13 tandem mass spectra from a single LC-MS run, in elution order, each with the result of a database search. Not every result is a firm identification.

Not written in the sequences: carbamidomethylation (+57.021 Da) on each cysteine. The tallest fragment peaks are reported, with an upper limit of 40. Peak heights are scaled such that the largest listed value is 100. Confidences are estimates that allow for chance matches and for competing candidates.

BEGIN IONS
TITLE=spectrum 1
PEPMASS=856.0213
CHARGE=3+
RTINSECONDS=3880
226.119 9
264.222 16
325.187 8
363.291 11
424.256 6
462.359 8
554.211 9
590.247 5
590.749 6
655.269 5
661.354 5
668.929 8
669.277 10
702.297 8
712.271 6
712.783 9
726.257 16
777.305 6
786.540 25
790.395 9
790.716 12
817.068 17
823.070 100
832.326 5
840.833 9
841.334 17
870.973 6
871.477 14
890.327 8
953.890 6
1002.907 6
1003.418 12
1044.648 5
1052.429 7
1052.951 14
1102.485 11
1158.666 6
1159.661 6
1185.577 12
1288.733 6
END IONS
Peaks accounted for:
661.354,y6
790.395,y7
953.890,b16-H3PO4²⁺
1002.907,b16²⁺
Rank 1: KLDPEEEDDS(+79.97)FNNYEVQSEAK - uncertain, 40% / KLDPEEEDDSFNNY(+79.97)EVQSEAK - outside chance, 15%

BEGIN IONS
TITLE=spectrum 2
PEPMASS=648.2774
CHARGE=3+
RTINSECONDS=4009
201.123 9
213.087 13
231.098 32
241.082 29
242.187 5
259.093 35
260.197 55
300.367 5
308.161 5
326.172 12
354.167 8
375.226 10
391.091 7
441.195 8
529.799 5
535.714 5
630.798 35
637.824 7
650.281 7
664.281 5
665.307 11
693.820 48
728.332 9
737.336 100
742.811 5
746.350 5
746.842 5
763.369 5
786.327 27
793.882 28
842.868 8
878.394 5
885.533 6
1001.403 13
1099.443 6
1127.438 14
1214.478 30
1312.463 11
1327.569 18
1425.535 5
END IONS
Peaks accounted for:
201.123,int. IS
231.098,a2
241.082,b2-H2O
242.187,y2-H2O
259.093,b2
260.197,y2
354.167,b3-H2O
375.226,y3
391.091,int. CDD
441.195,b4-H2O
630.798,y10²⁺
650.281,y5
665.307,y11-H3PO4²⁺
693.820,y12-H3PO4²⁺
737.336,y13-H3PO4²⁺
742.811,y12²⁺
763.369,y6
786.327,y13²⁺
793.882,y14-H3PO4²⁺
842.868,y14²⁺
878.394,y7
Rank 1: EEISGS(+79.97)PERDICDDIK - secure, 99%

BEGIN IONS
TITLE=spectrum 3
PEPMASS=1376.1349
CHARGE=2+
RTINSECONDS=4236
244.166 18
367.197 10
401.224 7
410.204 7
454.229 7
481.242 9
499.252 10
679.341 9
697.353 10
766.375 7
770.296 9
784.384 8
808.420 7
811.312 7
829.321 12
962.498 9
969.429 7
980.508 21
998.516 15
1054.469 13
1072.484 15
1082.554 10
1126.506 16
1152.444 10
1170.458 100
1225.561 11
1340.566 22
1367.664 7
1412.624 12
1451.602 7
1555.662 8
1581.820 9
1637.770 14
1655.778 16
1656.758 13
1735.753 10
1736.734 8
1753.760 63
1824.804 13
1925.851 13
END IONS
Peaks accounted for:
244.166,y2
367.197,int. PTPA
454.229,int. PTPAS
499.252,int. PASATA
770.296,y6
808.420,b9-H2O
980.508,b11-H2O
998.516,b11
1072.484,y10-H3PO4
1126.506,y22²⁺
1152.444,y10-H2O
1170.458,y10
1225.561,y24²⁺
1340.566,y12
1451.602,y13-NH3
1555.662,y14
1581.820,b17
1655.778,y16-H3PO4
1735.753,y16-H2O
1736.734,y16-NH3
1753.760,y16
1824.804,y17
1925.851,y18
Rank 1: TLSPTPASATAPTSQGIPTSDEEST(+79.97)PK - uncertain, 60% / TLSPTPASATAPTSQGIPTSDEES(+79.97)TPK - outside chance, 25%

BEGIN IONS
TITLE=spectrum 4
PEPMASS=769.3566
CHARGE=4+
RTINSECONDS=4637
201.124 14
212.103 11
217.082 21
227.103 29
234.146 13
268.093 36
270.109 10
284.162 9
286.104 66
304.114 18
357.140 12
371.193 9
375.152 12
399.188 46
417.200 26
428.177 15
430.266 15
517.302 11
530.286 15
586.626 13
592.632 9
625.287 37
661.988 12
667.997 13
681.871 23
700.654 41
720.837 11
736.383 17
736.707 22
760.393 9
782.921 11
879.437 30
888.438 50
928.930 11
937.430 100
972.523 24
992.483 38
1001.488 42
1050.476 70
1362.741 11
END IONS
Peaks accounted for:
201.124,int. SL
217.082,b2
227.103,int. PE
234.146,y2
284.162,int. VSP
286.104,b3-H2O
304.114,b3
371.193,int. SPVS
375.152,int. SATD
399.188,b4-H2O
417.200,b4
430.266,y4
517.302,y5
530.286,b5
625.287,y16³⁺
681.871,y12²⁺
700.654,y18³⁺
888.438,y16-H3PO4²⁺
937.430,y16²⁺
972.523,y9
1001.488,y18-H3PO4²⁺
1050.476,y18²⁺
1362.741,y12
Rank 1: DTSLLASATDPEPCSS(+79.97)PHRPQMVSPVSK - favoured, 65% / DTSLLASATDPEPCS(+79.97)SPHRPQMVSPVSK - outside chance, 25%

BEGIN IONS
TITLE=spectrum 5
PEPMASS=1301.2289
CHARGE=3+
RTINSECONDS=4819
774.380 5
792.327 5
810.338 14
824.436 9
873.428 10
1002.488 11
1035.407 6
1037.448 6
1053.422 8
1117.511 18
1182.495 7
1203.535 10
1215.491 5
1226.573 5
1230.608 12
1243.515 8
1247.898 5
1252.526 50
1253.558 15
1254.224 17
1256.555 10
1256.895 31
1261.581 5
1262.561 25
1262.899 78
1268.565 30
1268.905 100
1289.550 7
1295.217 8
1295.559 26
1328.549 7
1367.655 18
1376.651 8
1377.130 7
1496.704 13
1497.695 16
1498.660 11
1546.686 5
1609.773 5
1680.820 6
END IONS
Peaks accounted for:
774.380,y6
792.327,b7-H2O
810.338,b7
873.428,y7
1002.488,y8
1035.407,b10-H2O
1053.422,b10
1117.511,y9
1226.573,y20²⁺
1230.608,y10
1268.565,p-H3PO4³⁺
1268.905,p-H3PO4³⁺+i
1295.217,p-H2O³⁺
1295.559,p-NH3³⁺
1367.655,y11
1496.704,y12
1497.695,y26-H3PO4²⁺
1546.686,y26²⁺
1609.773,y13
1680.820,y14
Rank 1: ELNSNHDGADETS(+79.97)EKEQQEAIEHIDEVQNEIDR - uncertain, 60% / ELNSNHDGADET(+79.97)SEKEQQEAIEHIDEVQNEIDR - outside chance, 25%

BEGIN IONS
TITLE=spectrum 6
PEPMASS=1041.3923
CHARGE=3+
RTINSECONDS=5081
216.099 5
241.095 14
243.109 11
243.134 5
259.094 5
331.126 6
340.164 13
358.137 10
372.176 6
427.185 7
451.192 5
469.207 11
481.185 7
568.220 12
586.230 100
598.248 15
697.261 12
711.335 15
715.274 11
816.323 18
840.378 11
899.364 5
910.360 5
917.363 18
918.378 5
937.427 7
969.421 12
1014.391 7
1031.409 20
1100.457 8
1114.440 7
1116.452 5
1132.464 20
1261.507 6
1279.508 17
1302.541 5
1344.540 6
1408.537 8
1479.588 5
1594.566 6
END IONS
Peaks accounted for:
216.099,int. SQ
241.095,b3-H3PO4
243.109,y2
243.134,int. EL
259.094,int. EE
331.126,int. DSQ
340.164,b4-H3PO4
358.137,y3
372.176,int. EEL
469.207,b5-H3PO4
481.185,int. PMDH
568.220,y5-H2O
586.230,y5
598.248,b6-H3PO4
697.261,y6-H2O
711.335,b7-H3PO4
715.274,y6
816.323,y7
840.378,b8-H3PO4
899.364,y8-H2O
917.363,y8
969.421,b9-H3PO4
1014.391,y9-NH3
1031.409,y9
1100.457,b10-H3PO4
1114.440,y10-H2O
1132.464,y10
1279.508,y11
1344.540,y12-CH4SO
1408.537,y12
1479.588,y13
Rank 1: GNS(+79.97)VEELEEMDSQDAEM(+15.99)TNTTEPMDHS - secure, 98%

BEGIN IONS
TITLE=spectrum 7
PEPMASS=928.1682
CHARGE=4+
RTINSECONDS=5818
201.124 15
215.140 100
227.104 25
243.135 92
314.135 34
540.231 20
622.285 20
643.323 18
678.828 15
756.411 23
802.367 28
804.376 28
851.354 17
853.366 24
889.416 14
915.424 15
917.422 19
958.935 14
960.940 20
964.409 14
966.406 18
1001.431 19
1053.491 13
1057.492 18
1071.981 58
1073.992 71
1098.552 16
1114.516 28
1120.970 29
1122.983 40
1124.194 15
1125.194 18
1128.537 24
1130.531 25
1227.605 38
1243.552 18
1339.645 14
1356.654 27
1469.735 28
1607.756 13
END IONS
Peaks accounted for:
201.124,int. LS
215.140,a2
227.104,int. PE
243.135,b2
314.135,int. PES
540.231,int. PESPE
622.285,b10²⁺
678.828,b11²⁺
802.367,y15-H3PO4²⁺
851.354,y15²⁺
853.366,y7-H3PO4
915.424,y17-H3PO4²⁺
958.935,y18-H3PO4²⁺
964.409,y17²⁺
1071.981,y20-H3PO4²⁺
1120.970,y20²⁺
1128.537,y21-H3PO4²⁺
1243.552,b10
1356.654,b11
1469.735,b12
Rank 1: IEEDNLTYQHLLPESPEPSASHALSDYETS(+79.97)EK - uncertain, 55% / IEEDNLTYQHLLPESPEPSASHALSDYET(+79.97)SEK - outside chance, 25% / IEEDNLTYQHLLPESPEPSASHALS(+79.97)DYETSEK - outside chance, 10%

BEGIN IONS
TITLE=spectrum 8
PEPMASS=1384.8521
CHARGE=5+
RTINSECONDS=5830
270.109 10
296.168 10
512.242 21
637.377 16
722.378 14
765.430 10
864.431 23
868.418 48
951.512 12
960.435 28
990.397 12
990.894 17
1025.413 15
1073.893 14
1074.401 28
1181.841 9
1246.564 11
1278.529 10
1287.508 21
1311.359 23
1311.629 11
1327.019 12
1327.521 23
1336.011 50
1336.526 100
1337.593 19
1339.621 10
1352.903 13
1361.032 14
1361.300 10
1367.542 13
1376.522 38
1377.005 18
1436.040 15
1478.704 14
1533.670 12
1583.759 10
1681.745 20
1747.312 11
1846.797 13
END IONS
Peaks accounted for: -
Rank 1: no reliable match

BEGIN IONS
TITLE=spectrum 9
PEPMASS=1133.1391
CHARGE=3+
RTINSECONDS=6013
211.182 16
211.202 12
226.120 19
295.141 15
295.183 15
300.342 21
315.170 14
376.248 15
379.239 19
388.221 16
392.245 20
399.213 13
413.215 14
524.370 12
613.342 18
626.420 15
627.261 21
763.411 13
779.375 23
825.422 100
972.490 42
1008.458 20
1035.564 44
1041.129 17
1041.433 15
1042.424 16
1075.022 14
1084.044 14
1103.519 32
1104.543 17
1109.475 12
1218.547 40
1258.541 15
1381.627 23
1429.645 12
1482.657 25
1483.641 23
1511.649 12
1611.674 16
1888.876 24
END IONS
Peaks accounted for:
399.213,y3
413.215,y7²⁺
613.342,y5
779.375,b8
825.422,y7
972.490,y8
1041.433,b19-H3PO4²⁺
1103.519,y9
1218.547,y10
1381.627,y11
1482.657,y12
1611.674,y27-NH3²⁺
Rank 1: ASDPHLGTPS(+79.97)PEDCELETYDMFPDTIHSR - favoured, 75% / ASDPHLGT(+79.97)PSPEDCELETYDMFPDTIHSR - outside chance, 5% / AS(+79.97)DPHLGTPSPEDCELETYDMFPDTIHSR - outside chance, 5%

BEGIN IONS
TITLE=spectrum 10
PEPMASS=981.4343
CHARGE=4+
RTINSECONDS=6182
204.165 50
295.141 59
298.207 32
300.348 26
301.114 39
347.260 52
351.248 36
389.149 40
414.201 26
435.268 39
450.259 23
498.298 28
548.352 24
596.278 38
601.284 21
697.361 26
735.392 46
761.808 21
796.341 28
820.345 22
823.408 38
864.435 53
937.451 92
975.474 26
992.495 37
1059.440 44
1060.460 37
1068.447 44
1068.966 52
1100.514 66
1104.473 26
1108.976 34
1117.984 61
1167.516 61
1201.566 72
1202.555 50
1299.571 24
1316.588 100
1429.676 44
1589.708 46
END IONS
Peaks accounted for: -
Rank 1: none found

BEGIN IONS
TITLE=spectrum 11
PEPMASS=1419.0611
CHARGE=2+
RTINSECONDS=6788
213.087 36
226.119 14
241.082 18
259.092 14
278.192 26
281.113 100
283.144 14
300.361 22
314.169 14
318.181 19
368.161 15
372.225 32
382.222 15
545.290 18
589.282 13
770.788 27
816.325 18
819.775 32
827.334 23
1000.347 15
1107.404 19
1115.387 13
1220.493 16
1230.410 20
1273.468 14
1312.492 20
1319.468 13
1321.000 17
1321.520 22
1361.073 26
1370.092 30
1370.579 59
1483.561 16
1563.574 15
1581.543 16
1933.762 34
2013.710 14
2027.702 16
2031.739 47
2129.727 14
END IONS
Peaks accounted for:
1107.404,y11-H3PO4
1220.493,y12-H3PO4
1370.092,p-H3PO4²⁺
Rank 1: EDLESMDKEVDDILGEGSDDS(+79.97)DSEK - outside chance, 35% / EDLESMDKEVDDILGEGSDDSDS(+79.97)EK - outside chance, 20% / EDLESMDKEVDDILGEGS(+79.97)DDSDSEK - outside chance, 5%

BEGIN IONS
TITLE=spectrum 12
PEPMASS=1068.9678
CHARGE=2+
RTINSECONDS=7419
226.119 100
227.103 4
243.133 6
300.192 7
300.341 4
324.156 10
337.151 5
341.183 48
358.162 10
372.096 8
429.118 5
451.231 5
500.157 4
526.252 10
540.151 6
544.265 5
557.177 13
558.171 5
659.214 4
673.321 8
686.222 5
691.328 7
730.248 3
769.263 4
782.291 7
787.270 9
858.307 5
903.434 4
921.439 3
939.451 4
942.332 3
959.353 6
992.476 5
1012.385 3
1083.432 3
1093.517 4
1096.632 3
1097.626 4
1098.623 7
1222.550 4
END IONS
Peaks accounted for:
226.119,y2-H2O
227.103,y2-NH3
300.192,b3
324.156,y3-NH3
341.183,y3
358.162,int. LED
451.231,y4-H2O
526.252,b5-H2O
544.265,b5
673.321,b6-H2O
691.328,b6
921.439,b8-H2O
939.451,b8
992.476,b9-H2O
1093.517,b10-H3PO4
1222.550,b11-H3PO4
Rank 1: SVLEDFFTAT(+79.97)EGQYQPQP - uncertain, 55% / SVLEDFFTATEGQY(+79.97)QPQP - outside chance, 20% / SVLEDFFT(+79.97)ATEGQYQPQP - outside chance, 15%

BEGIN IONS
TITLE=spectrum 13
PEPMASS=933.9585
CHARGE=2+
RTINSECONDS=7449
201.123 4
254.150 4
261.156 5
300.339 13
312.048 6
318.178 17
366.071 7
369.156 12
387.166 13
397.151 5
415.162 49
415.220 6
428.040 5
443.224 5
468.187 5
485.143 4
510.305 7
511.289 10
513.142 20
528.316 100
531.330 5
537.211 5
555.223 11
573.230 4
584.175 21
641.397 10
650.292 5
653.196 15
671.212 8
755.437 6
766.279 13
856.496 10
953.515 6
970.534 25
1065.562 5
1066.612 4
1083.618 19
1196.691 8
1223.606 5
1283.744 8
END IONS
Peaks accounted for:
201.123,int. SL
261.156,y2
318.178,y3
366.071,b3
415.162,b4-H3PO4
443.224,int. LNTN
485.143,a4
511.289,y5-NH3
513.142,b4
528.316,y5
573.230,b6-H3PO4
584.175,b5
641.397,y6
653.196,b6-H2O
671.212,b6
755.437,y7
766.279,b7-H2O
856.496,y8
953.515,y9-NH3
970.534,y9
1083.618,y10
1196.691,y11
1283.744,y12
Rank 1: (-17.03)-QSS(+79.97)FASLLNTNIPIGNK - favoured, 65% / (-17.03)-QS(+79.97)SFASLLNTNIPIGNK - outside chance, 35%

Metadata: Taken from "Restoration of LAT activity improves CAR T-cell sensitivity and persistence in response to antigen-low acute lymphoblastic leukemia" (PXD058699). The origin of the sample is Homo sapiens. Recorded for this sample: strain: Jurkat (CD22BBz CAR clone) co-incubated with NALM6; material: cells; time: 15 min co-incubation; extract: phosphopeptides (TiO2 and Fe-NTA enrichment); fraction: high pH fraction 6. Digestion protease: trypsin. Instrument = Q Exactive HF-X; fragmentation = HCD.